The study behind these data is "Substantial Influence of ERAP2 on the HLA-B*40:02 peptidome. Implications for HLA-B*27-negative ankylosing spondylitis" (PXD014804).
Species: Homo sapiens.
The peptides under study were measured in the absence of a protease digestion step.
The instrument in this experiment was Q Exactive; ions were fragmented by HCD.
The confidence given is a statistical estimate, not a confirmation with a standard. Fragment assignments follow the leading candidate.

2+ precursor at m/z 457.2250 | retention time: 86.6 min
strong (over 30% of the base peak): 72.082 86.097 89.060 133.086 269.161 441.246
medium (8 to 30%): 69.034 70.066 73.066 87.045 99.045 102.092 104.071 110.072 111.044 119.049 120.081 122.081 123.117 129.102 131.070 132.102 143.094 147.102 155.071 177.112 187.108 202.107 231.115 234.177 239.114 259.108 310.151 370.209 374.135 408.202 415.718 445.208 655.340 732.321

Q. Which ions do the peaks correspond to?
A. 72.082 [imm. V], 86.097 [imm. L/I], 110.072 [imm. H], 120.081 [imm. F], 132.102 [y(1)], 231.115 [a(2)], 239.114 [TH internal], 259.108 [b(2)], 269.161 [y(2)], 310.151 [ATH internal], 370.209 [y(3)], 374.135 [b(3)], 441.246 [y(4)], 655.340 [y(6)]

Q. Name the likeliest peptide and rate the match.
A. [-17.0265]-QFDVATHL (confidence 99%)

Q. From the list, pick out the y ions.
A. y1, y2, y3, y4 and y6.

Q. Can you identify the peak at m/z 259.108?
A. m/z 259.108 is assigned as b(2), that is, the first 2 residues (QF), charge 1+.

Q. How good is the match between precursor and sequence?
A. The error is +1.4 ppm relative to the theoretical m/z of 457.2243.